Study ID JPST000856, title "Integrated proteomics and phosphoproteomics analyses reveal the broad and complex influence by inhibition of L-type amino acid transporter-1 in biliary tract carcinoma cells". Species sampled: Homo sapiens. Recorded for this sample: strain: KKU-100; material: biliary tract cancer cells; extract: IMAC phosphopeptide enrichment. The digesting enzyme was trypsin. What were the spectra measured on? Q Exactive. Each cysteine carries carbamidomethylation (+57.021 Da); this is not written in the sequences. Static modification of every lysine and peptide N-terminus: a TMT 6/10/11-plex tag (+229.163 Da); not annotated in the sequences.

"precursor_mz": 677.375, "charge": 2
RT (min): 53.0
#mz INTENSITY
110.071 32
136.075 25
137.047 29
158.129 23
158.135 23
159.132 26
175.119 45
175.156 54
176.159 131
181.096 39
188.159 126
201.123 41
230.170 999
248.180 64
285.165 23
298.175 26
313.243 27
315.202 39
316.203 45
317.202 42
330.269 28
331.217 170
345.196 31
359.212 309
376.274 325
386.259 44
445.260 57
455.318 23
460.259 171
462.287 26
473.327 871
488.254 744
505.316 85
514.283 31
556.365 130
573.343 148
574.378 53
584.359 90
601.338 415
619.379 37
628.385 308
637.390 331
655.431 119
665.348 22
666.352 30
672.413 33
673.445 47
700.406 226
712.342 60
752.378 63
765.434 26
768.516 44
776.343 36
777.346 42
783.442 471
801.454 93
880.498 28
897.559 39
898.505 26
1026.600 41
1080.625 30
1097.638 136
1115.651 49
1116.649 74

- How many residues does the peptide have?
  A total of 7 residues.

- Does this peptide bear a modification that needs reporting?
  Yes, as follows: phosphorylation on T5.

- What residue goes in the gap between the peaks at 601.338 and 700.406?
  The step is 99.068; valine (V) has residue mass 99.068 and matches it.

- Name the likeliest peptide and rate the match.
  #1 EEIVT[Phospho]PK (confidence 99%)

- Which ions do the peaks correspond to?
    230.170 whole tag
  331.217 a1+
  359.212 b1+
  376.274 y1+
  455.318 y2-H2O+
  460.259 a2+
  473.327 y2+
  488.254 b2+
  556.365 y3-H3PO4+
  573.343 a3+
  601.338 b3+
  628.385 precursor-H3PO4++
  655.431 y4-H3PO4+
  672.413 a4+
  700.406 b4+
  768.516 y5-H3PO4+
  783.442 b5-H3PO4+
  880.498 b6-H3PO4+
  897.559 y6-H3PO4+

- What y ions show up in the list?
  y1 and y2.

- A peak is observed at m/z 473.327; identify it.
  The ion y2+ gives the peak at m/z 473.327; it corresponds to the last 2 residues (PK), charge 1+.

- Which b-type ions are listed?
  b1, b2, b3 and b4.